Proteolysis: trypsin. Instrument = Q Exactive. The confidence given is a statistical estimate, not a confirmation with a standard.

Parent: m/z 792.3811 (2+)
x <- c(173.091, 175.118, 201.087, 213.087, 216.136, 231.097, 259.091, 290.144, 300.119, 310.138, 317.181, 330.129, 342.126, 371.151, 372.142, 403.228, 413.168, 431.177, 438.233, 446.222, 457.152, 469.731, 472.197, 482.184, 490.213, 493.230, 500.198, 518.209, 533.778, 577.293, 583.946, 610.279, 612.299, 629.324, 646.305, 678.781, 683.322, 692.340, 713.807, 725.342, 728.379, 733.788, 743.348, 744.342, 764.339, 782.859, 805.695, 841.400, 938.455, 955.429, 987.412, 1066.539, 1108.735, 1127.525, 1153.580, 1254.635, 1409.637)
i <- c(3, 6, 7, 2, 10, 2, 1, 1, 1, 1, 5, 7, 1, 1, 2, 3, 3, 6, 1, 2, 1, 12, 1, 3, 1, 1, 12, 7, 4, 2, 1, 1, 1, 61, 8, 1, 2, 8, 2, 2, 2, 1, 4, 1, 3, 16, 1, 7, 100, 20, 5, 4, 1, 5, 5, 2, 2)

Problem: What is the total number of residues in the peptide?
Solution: Length: 14 residues.

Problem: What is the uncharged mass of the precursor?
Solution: 1582.748 Da = 2 × (m/z − 1.00728).

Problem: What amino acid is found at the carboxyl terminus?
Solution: Arginine, i.e. R.

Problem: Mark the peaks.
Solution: 175.118: y1; 290.144: y2; 403.228: y3; 629.324: y5; 744.342: y6; 841.400: y7; 938.455: y8; 469.731: y8 2+; 1066.539: y9; 533.778: y9 2+; 1153.580: y10; 577.293: y10 2+; 1254.635: y11; 692.340: y12 2+; 201.087: b2; 330.129: b3; 431.177: b4; 518.209: b5; 646.305: b6; 743.348: b7; 955.429: b9; 1409.637: b13; 612.299: y5-NH3; 413.168: b4-H2O; 500.198: b5-H2O; 725.342: b7-H2O; 173.091: a2; 490.213: a5; 213.087: PD internal; 216.136: SK internal; 231.097: ET internal; 259.091: EE internal; 310.138: PPD internal; 317.181: TSK internal; 342.126: DPE internal; 438.233: KPPD internal; 446.222: ETSK internal

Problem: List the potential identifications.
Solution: AEETSKPPDPELDR
Reliability: confident

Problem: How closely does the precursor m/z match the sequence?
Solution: Error in ppm: +0.1 (calculated m/z 792.3810).

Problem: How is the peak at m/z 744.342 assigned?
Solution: m/z 744.342 corresponds to y6, i.e. the last 6 residues (DPELDR), charge 1+.